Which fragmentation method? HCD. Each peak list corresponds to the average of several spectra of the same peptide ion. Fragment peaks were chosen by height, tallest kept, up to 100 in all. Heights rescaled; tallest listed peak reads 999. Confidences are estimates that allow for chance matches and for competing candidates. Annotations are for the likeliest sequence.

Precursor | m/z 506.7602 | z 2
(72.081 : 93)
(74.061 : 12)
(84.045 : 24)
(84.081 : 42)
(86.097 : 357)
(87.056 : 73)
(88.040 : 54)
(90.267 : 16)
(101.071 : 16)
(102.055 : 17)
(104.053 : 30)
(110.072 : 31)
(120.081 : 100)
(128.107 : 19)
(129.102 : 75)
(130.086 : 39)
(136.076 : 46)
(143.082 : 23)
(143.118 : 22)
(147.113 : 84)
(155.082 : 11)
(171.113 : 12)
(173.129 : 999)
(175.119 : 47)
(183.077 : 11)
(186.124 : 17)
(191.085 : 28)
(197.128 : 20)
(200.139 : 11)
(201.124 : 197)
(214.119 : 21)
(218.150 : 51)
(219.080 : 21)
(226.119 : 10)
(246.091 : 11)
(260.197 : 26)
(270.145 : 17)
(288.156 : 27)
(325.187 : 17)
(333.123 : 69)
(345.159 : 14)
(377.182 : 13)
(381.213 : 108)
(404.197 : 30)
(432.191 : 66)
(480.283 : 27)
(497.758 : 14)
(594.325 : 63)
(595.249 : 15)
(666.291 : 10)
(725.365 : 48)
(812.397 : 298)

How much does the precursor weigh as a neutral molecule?
(m/z − 1.00728) × 2 = 1011.506 Da.

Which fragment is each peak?
| m/z | ion |
|---|---|
| 72.081 | Imm-V |
| 84.081 | Imm-K-17 |
| 86.097 | Imm-L/I |
| 87.056 | Imm-N |
| 104.053 | Imm-M |
| 129.102 | y1-18 |
| 130.086 | y1-17 |
| 136.076 | Imm-Y |
| 147.113 | y1 |
| 173.129 | a2 |
| 186.124 | internal NV-28 |
| 191.085 | internal SM-28 |
| 200.139 | y2-18 |
| 201.124 | b2 |
| 214.119 | internal NV |
| 218.150 | y2 |
| 219.080 | internal SM |
| 246.091 | internal MN |
| 270.145 | b3-18 |
| 288.156 | b3 |
| 333.123 | internal SMN |
| 345.159 | internal MNV |
| 377.182 | internal NVY |
| 381.213 | y3 |
| 432.191 | internal SMNV |
| 480.283 | y4 |
| 497.758 | precursor-18(2+) |
| 594.325 | y5 |
| 725.365 | y6 |
| 812.397 | y7 |

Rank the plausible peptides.
SLSMNVYAK
How sure: 0.99